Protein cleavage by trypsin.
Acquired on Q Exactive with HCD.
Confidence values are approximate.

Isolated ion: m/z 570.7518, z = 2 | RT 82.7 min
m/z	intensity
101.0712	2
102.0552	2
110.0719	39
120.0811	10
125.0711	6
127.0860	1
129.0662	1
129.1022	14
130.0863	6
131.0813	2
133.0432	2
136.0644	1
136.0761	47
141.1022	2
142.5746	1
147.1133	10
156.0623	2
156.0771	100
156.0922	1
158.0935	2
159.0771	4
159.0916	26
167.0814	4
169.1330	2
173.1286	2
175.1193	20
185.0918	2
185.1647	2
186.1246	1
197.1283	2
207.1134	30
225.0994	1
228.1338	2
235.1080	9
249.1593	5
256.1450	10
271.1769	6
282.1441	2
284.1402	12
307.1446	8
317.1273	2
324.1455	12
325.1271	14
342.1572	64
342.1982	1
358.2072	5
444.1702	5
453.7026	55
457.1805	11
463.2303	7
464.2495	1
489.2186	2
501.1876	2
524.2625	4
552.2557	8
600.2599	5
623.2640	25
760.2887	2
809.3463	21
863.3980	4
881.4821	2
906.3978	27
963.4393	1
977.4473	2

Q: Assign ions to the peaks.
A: 453.7026 y(7)²⁺, 136.0761 immonium Y, 207.1134 a(2), 906.3978 y(7), 159.0916 immonium W, 623.2640 y(5), 809.3463 y(6), 129.1022 y(1)-H2O, 284.1402 PW internal, 256.1450 PW-CO internal, 147.1133 y(1), 235.1080 b(2), 307.1446 y(2), 463.2303 y(4), 130.0863 y(1)-NH3, 444.1702 PWC(cam) internal, 600.2599 PWC(cam)GV internal, 317.1273 C(cam)GV internal, 489.2186 y(8)²⁺, 760.2887 PWC(cam)GVC(cam) internal, 133.0432 immonium C(cam)

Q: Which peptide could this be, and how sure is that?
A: YAPWC(cam)GVC(cam)K
Confidence in the match: 99%
Could also be: none in contention

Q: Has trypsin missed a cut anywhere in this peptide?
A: There are none.